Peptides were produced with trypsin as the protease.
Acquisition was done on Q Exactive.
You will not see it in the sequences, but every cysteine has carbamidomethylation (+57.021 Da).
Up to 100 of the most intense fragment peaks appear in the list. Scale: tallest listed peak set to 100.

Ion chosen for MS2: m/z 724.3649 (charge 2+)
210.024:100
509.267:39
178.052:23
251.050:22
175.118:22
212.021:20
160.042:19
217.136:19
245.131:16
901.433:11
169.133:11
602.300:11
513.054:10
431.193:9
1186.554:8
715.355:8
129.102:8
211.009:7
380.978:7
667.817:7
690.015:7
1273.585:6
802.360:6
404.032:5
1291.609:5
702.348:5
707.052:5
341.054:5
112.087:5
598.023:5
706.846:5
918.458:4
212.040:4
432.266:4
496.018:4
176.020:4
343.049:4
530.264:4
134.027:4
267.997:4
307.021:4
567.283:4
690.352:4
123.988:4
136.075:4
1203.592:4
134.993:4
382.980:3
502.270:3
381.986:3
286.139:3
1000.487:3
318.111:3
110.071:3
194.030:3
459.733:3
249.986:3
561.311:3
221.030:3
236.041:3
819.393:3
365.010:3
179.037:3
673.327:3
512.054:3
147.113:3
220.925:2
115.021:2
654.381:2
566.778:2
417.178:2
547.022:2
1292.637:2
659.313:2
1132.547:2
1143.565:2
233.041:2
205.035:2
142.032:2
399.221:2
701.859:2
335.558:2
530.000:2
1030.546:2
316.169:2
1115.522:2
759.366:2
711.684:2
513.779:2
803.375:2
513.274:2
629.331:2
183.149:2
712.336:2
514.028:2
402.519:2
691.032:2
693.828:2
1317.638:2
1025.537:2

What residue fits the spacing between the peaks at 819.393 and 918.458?
Gap: 99.065 | Match: valine (V) | Residue mass: 99.068

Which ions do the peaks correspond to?
175.118: y1, 432.266: y3, 561.311: y4, 690.352: y5, 819.393: y6, 918.458: y7, 459.733: y7++, 509.267: y8++, 1132.547: y9, 566.778: y9++, 1203.592: y10, 602.300: y10++, 667.817: y11++, 245.131: b2, 316.169: b3, 431.193: b4, 530.264: b5, 629.331: b6, 673.327: y5-NH3, 802.360: y6-NH3, 901.433: y7-NH3, 1115.522: y9-NH3, 1186.554: y10-NH3, 659.313: y11-NH3++, 217.136: a2, 502.270: a5, 715.355: parent-H2O++, 286.139: int(ADV), 318.111: int(MAD), 417.178: int(MADV), 112.087: imm. R-NH3

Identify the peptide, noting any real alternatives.
LMADVVEEETRR 0.99